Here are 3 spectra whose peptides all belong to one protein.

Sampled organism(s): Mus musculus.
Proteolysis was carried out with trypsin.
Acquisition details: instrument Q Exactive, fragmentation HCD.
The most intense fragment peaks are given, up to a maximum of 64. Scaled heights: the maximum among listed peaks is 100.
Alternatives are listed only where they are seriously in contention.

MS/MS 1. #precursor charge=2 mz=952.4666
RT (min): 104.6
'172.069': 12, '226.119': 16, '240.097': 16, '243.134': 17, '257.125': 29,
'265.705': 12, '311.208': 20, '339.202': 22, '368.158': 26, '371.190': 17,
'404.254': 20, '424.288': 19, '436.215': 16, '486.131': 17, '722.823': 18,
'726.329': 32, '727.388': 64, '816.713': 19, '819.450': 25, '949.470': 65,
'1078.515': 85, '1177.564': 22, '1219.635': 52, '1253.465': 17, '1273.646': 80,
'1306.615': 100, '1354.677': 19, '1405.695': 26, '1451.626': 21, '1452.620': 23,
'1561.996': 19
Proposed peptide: IEQQVEVEADDMISAVK (good, 90%)
Assigned peaks:
ion	m/z
y4	404.254
y9	949.470
y10	1078.515
y11	1177.564
y12	1306.615
y13	1405.695
b2	243.134
b3	371.190

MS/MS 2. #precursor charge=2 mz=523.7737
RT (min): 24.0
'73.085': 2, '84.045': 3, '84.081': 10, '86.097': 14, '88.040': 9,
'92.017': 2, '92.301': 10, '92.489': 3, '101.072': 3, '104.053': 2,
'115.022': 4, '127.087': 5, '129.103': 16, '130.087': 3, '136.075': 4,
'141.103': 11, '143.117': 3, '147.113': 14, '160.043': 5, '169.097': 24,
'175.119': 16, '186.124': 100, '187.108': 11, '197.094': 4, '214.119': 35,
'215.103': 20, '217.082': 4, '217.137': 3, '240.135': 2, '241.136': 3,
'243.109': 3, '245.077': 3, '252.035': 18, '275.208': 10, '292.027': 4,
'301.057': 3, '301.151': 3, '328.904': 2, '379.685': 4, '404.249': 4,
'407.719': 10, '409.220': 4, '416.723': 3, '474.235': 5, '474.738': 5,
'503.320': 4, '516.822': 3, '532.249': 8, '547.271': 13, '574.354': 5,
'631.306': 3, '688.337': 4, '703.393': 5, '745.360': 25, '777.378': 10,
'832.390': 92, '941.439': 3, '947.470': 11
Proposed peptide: VDEEAVEKK (firm, 99%)
Assigned peaks:
ion	m/z
y1	147.113
y2	275.208
y3	404.249
y4	503.320
y5	574.354
y6	703.393
y7^2+	416.723
y8	947.470
y8^2+	474.235
b2	215.103
y1-H2O	129.103
y1-NH3	130.087
y7-H2O^2+	407.719
b2-H2O	197.094
a2	187.108
imm. E-H2O	84.045
imm. K-NH3	84.081
imm. D	88.040
y8^2+ 13C	474.738
Further peaks fit a co-eluting peptide: NVSGGVQNDR, 2+, precursor 523.25. Ions: y1 175.119, b2 214.119, b3 301.151, y4 532.249, y6 688.337, y7 745.360, y8 832.390

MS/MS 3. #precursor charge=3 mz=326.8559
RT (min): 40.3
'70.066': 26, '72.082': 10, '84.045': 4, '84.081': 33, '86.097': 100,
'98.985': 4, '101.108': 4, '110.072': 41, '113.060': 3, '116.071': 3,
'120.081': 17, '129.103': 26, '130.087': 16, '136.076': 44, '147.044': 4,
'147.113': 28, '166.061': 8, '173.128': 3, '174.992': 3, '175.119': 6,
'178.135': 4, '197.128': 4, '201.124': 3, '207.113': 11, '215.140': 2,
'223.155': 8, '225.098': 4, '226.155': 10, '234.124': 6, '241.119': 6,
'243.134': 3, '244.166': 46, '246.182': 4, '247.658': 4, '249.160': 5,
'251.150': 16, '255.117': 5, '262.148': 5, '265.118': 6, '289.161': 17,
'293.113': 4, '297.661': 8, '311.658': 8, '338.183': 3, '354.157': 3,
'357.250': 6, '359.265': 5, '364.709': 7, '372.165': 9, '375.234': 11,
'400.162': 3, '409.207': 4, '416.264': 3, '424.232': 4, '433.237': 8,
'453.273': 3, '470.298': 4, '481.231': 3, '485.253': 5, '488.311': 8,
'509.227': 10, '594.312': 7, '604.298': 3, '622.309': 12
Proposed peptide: LHSFHIPK (firm, 99%)
Assigned peaks:
ion	m/z
y1	147.113
y2	244.166
y3	357.250
y4^2+	247.658
y6^2+	364.709
y7^2+	433.237
y7^3+	289.161
b2	251.150
b3	338.183
b4	485.253
b5	622.309
b5^2+	311.658
y1-H2O	129.103
y1-NH3	130.087
y2-H2O	226.155
y7-H2O^2+	424.232
b4-H2O^2+	234.124
b5-H2O	604.298
a2	223.155
a5	594.312
internal-HS	225.098
internal-HSF-H2O	354.157
internal-HSF	372.165
internal-HSFH	509.227
imm. P	70.066
imm. K-NH3	84.081
imm. L/I	86.097
imm. K	101.108
imm. H	110.072
imm. F	120.081

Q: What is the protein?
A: Tyrosine-protein kinase BAZ1B (Baz1b, Q9Z277).

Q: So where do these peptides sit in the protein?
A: VDEEAVEKK (143-151), LHSFHIPK (380-387), IEQQVEVEADDMISAVK (828-844).

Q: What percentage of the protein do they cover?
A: Out of 1479 residues, 34; that is 2%.